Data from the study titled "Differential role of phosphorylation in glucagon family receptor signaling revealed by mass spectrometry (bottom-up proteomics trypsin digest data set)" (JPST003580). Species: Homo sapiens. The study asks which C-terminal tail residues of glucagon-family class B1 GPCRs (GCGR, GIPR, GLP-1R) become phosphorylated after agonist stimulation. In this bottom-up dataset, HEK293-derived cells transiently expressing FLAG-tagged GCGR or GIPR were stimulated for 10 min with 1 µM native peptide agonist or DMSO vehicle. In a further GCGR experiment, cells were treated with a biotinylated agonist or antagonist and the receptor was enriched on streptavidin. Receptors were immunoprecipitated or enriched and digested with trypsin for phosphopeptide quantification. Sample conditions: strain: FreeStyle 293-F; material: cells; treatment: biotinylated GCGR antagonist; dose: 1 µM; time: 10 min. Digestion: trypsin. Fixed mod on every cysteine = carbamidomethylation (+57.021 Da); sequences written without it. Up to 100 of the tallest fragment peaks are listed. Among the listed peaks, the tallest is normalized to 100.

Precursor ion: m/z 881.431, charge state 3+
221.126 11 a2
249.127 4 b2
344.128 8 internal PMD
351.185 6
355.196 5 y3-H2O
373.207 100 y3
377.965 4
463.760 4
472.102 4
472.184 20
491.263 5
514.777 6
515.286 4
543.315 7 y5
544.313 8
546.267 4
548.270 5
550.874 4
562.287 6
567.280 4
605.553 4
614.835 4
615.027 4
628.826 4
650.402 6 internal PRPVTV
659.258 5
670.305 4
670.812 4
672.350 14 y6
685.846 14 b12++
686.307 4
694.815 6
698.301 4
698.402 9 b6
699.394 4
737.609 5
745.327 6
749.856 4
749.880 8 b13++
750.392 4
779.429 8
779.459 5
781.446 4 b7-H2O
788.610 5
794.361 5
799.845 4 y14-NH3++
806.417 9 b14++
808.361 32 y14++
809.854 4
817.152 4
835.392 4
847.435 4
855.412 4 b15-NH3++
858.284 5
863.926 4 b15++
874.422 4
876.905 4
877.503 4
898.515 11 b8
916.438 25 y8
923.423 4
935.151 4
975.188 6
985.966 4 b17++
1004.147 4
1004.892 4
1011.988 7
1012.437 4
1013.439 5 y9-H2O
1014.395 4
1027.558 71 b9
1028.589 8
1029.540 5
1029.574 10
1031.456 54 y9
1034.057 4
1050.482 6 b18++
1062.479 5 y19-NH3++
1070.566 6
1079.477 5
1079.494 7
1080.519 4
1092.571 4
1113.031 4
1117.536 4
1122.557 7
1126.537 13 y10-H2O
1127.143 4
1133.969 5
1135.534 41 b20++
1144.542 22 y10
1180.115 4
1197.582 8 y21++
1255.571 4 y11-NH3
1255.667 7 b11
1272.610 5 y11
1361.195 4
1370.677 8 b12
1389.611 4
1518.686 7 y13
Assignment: TFPRPVTVEPMDQLDDEEGLPEK
Conf.: 99%
Modifications: none | Matched intensity: 62% | From protein: Non-POU domain-containing octamer-binding protein (NONO, Q15233) | Location: 217-239 | Protein's organism: Homo sapiens | Neutral mass: 2641.271 Da | Order not fixed by the main ion series: T1-F2, P3-V6, T7-V8, D16-E17, G19-L20, P21-K23